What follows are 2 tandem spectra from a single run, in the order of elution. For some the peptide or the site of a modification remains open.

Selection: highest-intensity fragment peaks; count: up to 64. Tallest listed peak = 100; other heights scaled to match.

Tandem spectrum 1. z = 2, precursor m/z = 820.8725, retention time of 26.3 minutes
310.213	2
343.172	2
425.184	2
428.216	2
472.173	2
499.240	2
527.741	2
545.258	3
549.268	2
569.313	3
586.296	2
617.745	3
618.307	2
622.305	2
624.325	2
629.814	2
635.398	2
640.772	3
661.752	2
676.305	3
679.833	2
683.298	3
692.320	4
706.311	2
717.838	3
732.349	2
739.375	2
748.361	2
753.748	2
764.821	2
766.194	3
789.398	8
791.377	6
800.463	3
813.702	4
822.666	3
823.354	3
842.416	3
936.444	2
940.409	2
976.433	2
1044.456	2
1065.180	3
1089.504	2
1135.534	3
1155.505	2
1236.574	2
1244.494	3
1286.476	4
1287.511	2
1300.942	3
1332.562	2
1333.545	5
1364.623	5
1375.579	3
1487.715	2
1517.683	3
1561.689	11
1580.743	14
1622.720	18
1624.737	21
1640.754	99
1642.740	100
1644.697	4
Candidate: no peptide assigned

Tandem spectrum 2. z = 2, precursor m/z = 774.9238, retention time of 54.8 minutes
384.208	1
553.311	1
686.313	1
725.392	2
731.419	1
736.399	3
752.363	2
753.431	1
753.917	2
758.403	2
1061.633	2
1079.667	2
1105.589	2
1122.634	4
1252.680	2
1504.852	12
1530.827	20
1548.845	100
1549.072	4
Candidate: no reliable match

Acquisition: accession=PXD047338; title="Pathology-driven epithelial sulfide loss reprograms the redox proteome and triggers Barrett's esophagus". The sample was prepared from Homo sapiens. Sample conditions: material: esophageal biopsy. The digest was prepared with trypsin. Run on timsTOF Pro 2.